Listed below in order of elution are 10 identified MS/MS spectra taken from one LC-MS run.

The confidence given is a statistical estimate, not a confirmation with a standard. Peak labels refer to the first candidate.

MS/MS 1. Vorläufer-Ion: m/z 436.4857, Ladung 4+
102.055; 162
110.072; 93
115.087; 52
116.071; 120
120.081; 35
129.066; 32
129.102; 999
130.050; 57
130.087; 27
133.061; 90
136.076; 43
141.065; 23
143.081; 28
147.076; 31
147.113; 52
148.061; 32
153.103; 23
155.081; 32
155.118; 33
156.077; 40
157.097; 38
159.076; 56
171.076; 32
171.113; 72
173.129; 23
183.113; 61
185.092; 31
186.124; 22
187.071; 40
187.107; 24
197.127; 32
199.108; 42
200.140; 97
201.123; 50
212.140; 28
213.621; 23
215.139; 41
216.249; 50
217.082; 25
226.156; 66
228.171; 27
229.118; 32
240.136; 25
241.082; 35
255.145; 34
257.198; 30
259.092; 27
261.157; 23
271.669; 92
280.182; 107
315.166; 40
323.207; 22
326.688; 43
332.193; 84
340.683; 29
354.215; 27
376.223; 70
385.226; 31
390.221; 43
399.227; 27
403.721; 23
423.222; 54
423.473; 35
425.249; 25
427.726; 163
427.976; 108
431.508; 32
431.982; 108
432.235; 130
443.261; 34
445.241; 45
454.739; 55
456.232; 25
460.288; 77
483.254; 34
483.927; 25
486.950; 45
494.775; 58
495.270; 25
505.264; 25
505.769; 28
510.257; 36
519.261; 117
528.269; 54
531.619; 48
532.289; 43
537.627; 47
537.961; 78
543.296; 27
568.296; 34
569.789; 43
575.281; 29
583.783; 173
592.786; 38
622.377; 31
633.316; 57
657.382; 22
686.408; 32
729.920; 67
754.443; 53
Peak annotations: 102.06 is a1; 110.07 is imm(H); 120.08 is imm(F); 133.06 is y1; 261.16 is y2; 271.67 is y5-NH3^2; 280.18 is y5^2; 315.17 is y3-NH3; 332.19 is y3; 340.68 is b5-H2O^2; 390.22 is b6-H2O^2; 399.23 is b6^2; 431.98 is prec-H2O^4; 432.24 is prec-H2O^4 isotope; 443.26 is y4-NH3; 454.74 is b7-H2O^2; 460.29 is y4; 519.26 is b8-H2O^2; 528.27 is b8^2; 537.63 is b13^3; 537.96 is b13^3 isotope; 583.78 is b9-H2O^2; 592.79 is b9^2; 633.32 is b10-H2O^2
Candidates:
* EFKRHVEEEVKAKN	confident, 99%

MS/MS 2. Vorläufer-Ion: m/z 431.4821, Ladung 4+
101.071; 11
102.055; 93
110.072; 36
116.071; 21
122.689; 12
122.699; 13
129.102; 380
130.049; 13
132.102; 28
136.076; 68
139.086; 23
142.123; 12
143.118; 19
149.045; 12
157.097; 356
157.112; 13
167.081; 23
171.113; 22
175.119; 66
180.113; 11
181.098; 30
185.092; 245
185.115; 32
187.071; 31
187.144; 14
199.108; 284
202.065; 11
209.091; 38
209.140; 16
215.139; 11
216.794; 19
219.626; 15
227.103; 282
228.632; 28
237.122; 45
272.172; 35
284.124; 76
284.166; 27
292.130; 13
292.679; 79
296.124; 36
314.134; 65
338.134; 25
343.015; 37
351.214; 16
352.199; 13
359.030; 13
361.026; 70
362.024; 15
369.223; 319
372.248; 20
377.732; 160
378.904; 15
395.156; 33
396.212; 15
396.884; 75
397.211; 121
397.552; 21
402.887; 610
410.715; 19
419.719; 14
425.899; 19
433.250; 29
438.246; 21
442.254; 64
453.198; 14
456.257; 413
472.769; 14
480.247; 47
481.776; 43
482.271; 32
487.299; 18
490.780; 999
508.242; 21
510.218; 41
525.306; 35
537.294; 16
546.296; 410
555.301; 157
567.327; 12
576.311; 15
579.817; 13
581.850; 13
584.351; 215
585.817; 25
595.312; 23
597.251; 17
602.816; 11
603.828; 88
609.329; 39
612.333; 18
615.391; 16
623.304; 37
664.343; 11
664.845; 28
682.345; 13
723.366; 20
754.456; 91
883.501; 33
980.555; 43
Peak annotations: 101.07 is imm(Q); 102.06 is imm(E); 136.08 is imm(Y); 175.12 is y1; 187.14 is a2; 215.14 is b2; 372.25 is y6^2; 487.30 is y4; 609.33 is y10^2; 615.39 is y5; 664.85 is y11-NH3^2
Candidates:
* LTYQTEEDKKNVVR	fairly confident, 90%

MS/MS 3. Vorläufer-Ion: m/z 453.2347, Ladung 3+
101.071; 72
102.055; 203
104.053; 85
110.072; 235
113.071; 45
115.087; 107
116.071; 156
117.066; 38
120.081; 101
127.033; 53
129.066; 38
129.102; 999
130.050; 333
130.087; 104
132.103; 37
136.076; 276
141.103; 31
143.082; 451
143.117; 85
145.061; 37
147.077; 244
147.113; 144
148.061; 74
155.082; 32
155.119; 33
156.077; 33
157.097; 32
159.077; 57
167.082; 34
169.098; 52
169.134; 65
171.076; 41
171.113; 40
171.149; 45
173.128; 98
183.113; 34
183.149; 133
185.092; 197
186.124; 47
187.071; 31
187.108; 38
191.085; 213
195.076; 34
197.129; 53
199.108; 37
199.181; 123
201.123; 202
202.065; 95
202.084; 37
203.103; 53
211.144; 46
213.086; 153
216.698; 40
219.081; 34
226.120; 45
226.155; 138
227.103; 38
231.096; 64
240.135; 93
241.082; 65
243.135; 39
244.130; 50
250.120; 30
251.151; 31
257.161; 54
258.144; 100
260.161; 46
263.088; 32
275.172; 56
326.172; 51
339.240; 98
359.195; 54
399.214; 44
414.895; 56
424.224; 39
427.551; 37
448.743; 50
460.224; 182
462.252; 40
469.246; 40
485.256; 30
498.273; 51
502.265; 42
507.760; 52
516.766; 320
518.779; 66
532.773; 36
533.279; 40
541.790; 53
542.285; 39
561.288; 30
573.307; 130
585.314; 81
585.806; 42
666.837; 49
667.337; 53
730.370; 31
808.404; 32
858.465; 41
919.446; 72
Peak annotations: 110.07 is imm(H); 129.10 is y1-H2O; 130.09 is y1-NH3; 136.08 is imm(Y); 147.08 is y2-NH3^2; 147.11 is y1; 185.09 is a2; 195.08 is b2-H2O; 213.09 is b2; 326.17 is b3; 359.20 is y6^2; 399.21 is b7^2; 414.90 is y11^3; 424.22 is y4; 460.22 is y8^2; 507.76 is y9-H2O^2; 516.77 is y9^2; 561.29 is y5; 573.31 is y10^2; 919.45 is y8
Candidates:
* DPIISDRHGGYK	confident, 99%

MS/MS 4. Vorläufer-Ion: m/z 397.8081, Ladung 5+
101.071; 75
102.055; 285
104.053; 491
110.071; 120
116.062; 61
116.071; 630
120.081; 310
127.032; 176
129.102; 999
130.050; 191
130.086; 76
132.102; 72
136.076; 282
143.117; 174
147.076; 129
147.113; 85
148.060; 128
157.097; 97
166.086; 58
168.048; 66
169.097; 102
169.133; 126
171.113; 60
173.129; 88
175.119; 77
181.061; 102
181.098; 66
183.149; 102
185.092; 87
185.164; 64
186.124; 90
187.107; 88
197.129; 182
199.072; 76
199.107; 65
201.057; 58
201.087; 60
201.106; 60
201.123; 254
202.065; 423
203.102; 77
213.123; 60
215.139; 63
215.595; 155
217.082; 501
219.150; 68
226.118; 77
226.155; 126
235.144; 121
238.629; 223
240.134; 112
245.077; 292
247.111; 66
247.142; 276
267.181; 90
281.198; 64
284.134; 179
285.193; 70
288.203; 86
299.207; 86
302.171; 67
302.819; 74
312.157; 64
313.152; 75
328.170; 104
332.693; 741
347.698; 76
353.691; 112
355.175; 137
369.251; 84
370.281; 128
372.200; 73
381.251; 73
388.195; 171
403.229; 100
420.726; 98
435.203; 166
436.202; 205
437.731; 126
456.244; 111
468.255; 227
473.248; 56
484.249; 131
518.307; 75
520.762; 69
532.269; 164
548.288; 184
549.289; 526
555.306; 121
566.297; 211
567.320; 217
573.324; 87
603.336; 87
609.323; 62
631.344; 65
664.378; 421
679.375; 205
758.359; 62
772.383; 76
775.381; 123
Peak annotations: 102.06 is imm(E); 240.13 is b2-H2O; 302.17 is y4^2; 372.20 is b6^2; 388.20 is y6^2; 420.73 is b7^2; 437.73 is y7^2; 456.24 is b8^2; 473.25 is y8^2; 520.76 is b9^2; 603.34 is y4; 758.36 is y6-NH3; 775.38 is y6
Candidates:
* KEVKEEPAEAVGDWRKN	fairly confident, 90%

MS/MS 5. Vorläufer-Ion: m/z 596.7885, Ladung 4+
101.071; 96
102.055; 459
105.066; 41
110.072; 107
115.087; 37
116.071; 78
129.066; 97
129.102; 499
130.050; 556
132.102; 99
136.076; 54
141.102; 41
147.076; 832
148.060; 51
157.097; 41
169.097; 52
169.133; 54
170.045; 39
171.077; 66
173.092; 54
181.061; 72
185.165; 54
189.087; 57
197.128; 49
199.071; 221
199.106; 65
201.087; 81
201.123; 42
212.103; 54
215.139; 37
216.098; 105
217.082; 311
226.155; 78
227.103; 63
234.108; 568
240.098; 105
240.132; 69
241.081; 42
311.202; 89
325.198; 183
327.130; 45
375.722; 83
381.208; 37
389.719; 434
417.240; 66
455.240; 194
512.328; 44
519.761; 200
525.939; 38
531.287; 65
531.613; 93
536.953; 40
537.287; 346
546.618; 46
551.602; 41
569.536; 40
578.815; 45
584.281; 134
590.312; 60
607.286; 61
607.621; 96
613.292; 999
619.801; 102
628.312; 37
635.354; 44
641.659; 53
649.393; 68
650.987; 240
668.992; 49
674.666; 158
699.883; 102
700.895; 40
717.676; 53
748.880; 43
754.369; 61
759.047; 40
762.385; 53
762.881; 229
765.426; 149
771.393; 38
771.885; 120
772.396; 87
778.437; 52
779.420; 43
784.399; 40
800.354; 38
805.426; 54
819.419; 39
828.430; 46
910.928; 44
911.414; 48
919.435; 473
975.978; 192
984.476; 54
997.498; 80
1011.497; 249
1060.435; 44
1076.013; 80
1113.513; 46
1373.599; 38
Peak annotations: 101.07 is imm(Q); 102.06 is imm(E); 110.07 is imm(H); 129.07 is y1-H2O; 130.05 is y1-NH3; 147.08 is y1; 173.09 is internal EA-CO; 201.09 is internal EA; 216.10 is y2-H2O; 217.08 is y2-NH3; 234.11 is y2; 325.20 is b5^2; 381.21 is b6-NH3^2; 389.72 is b6^2; 455.24 is b7^2; 512.33 is b4; 519.76 is b8^2; 584.28 is b9^2; 613.29 is b15^3; 619.80 is b10^2; 649.39 is b5; 650.99 is b16^3; 674.67 is b17^3; 717.68 is b18^3; 778.44 is b6; 910.93 is b15-NH3^2; 919.44 is b15^2; 975.98 is b16^2; 1011.50 is b17^2; 1076.01 is b18^2
Candidates:
* RKVQHEMEEAQERADIAESQ	confident, 99%

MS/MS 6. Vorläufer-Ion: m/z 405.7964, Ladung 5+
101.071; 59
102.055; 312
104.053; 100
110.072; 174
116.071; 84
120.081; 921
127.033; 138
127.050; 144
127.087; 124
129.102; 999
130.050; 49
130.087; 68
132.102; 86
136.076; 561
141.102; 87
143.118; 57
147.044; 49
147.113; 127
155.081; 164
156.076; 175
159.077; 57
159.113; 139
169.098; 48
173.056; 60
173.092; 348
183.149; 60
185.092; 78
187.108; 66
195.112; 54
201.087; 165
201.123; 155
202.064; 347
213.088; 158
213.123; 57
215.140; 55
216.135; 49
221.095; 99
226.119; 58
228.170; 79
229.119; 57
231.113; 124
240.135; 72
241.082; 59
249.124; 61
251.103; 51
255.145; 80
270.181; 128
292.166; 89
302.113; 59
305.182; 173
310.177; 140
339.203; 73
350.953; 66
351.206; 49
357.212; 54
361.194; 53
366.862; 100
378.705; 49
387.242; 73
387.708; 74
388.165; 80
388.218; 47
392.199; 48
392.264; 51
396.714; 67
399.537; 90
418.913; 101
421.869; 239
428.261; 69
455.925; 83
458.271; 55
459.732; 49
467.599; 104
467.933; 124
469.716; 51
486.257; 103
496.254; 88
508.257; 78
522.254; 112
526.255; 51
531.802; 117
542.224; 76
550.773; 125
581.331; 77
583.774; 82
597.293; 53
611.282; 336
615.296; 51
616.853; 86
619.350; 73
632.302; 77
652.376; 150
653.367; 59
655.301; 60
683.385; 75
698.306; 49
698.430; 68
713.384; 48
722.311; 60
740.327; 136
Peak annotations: 102.06 is imm(E); 104.05 is imm(M); 110.07 is imm(H); 120.08 is imm(F); 221.10 is y2; 228.17 is b2; 339.20 is b3-H2O; 357.21 is b3; 421.87 is y11^3; 469.72 is y8^2; 486.26 is b4; 526.26 is y9^2; 583.77 is y10^2; 597.29 is b5-H2O; 615.30 is b5; 632.30 is y11^2
Candidates:
* KVEEEFPDLSKHNNHMA	confident, 99%

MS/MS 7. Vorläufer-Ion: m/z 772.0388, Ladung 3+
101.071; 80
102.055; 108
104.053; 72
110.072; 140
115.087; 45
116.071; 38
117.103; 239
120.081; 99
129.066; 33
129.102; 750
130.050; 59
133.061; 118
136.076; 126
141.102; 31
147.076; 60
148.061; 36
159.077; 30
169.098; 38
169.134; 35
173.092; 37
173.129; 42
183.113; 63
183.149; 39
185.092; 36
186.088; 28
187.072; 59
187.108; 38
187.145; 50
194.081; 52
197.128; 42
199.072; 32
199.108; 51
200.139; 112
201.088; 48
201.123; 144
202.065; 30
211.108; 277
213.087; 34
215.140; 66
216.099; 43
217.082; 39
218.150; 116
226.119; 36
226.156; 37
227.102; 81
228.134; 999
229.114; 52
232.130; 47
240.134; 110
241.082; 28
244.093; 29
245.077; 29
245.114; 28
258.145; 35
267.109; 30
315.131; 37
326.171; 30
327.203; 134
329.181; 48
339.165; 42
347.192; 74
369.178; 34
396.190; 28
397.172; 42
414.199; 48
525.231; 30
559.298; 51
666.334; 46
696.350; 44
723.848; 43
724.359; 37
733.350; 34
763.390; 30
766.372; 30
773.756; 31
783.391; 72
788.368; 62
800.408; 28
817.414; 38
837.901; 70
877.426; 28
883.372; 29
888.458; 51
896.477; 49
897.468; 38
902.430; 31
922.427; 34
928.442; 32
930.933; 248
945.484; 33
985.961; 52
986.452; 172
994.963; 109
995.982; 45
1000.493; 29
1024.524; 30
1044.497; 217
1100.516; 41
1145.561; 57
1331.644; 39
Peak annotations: 101.07 is imm(Q); 102.06 is imm(E); 104.05 is imm(M); 110.07 is imm(H); 186.09 is b3-H2O^2; 201.09 is y2-NH3; 559.30 is y5; 696.35 is y6; 766.37 is b13^2; 783.39 is y7; 788.37 is b7; 877.43 is y15^2; 896.48 is y8; 1024.52 is y9
Candidates:
* KMEGDLNEMEIQLSHANRQA	fairly confident, 90%

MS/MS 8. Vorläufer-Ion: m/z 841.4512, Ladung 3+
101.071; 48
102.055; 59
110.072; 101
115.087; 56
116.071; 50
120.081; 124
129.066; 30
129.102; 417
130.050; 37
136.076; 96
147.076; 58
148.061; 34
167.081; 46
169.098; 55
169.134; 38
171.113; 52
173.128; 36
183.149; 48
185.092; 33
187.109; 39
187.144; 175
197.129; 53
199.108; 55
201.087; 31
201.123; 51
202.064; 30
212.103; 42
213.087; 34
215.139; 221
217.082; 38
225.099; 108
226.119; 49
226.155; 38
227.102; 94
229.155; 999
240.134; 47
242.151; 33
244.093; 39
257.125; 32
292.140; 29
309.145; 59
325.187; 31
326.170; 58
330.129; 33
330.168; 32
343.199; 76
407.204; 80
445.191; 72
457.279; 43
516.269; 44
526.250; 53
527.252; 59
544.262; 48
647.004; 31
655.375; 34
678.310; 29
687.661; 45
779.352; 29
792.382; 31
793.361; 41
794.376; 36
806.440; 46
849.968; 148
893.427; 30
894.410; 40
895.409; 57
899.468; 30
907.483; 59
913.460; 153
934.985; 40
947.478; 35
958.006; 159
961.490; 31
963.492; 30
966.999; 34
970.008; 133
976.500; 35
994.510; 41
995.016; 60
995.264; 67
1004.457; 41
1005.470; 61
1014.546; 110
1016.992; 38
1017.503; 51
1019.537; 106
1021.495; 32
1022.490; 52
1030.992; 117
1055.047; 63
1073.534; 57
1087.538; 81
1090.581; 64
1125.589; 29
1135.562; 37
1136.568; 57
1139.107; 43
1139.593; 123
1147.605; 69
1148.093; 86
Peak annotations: 101.07 is imm(Q); 102.06 is imm(E); 129.10 is b2^2; 229.16 is y2; 242.15 is internal VAA; 257.13 is internal AAN; 325.19 is y3-H2O; 326.17 is y3-NH3; 330.17 is internal SLE; 343.20 is y3; 445.19 is internal SLED; 457.28 is b4; 655.38 is b6; 913.46 is b17^2; 961.49 is b18-NH3^2; 970.01 is b18^2; 976.50 is y19-NH3^2; 1019.54 is b19^2; 1055.05 is b20^2; 1090.58 is b21^2; 1147.61 is b22^2
Candidates:
* KKAEPTPGKMQGSLEDQIVAANPL	fairly confident, 90%

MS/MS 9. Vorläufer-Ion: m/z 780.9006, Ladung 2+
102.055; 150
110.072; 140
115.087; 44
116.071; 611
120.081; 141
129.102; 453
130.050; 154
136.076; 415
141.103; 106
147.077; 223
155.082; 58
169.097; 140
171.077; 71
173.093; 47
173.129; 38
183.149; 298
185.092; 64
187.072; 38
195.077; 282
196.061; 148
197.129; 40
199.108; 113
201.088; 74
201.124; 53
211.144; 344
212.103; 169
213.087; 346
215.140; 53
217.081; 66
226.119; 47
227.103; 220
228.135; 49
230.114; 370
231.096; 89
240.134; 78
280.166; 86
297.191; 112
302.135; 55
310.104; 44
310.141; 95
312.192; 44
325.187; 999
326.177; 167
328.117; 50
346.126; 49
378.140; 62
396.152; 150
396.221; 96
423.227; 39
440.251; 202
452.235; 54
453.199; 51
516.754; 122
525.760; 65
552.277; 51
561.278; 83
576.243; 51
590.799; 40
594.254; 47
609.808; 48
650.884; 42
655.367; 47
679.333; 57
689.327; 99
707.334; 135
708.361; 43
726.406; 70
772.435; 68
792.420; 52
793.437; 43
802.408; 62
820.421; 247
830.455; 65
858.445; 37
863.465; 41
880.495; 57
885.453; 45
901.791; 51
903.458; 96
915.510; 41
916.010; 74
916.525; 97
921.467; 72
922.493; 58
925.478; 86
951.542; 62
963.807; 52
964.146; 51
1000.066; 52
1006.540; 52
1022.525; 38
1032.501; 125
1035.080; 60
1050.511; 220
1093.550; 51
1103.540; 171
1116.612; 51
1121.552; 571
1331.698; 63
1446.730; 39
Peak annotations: 102.06 is a1; 110.07 is imm(H); 116.07 is y1; 212.10 is y2-H2O; 213.09 is y2-NH3; 230.11 is y2; 231.10 is a2; 302.14 is internal TEA; 312.19 is internal PTL; 325.19 is y3-H2O; 378.14 is b3-H2O; 396.15 is b3; 423.23 is y4-NH3; 440.25 is y4; 452.24 is b8-H2O^2; 516.75 is b9-H2O^2; 525.76 is b9^2; 552.28 is b10-H2O^2; 561.28 is b10^2; 576.24 is b5-H2O; 594.25 is b5; 609.81 is b11^2; 655.37 is internal PTLLTE; 689.33 is b6-H2O; 707.33 is b6; 802.41 is b7-H2O; 820.42 is b7; 903.46 is b8-H2O; 921.47 is b8; 1032.50 is b9-H2O; 1050.51 is b9; 1093.55 is a10; 1103.54 is b10-H2O; 1121.55 is b10; 1331.70 is b12
Candidates:
* EEHPTLLTEAPLNP	confident, 99%

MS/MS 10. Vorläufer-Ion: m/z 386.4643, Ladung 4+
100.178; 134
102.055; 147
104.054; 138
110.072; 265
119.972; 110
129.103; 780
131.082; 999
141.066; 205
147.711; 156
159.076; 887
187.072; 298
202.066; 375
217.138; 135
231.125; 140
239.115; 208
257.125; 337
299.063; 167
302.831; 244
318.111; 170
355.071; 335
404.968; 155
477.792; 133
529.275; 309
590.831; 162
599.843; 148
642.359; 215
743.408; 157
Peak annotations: 102.06 is y1-H2O; 104.05 is imm(M); 110.07 is imm(H); 131.08 is a2; 141.07 is b2-H2O; 159.08 is b2; 187.07 is internal AD; 239.12 is y2-H2O; 257.13 is y2; 318.11 is internal DAM; 477.79 is y9^2; 529.28 is y5; 642.36 is y6
Candidates:
* SADAMLKALLGSKHT	fairly confident, 90%

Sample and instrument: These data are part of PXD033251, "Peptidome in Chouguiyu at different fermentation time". Species of origin: Siniperca chuatsi. The study profiles the peptidome of Chouguiyu, a traditional fermented mandarin fish, after 0, 4 and 8 days of fermentation, with three samples per time point. It aims to identify ACE inhibitory peptides, their precursor proteins, and the microbes whose proteases may form them. Sample conditions: material: fermented fish (Chouguiyu); treatment: spontaneous fermentation; time: 8 days fermentation; extract: peptide extract (0.01 M HCl, ethanol deproteinised). No enzymatic digestion preceded the measurement of these peptides. Instrument and fragmentation method: Q Exactive HF, HCD.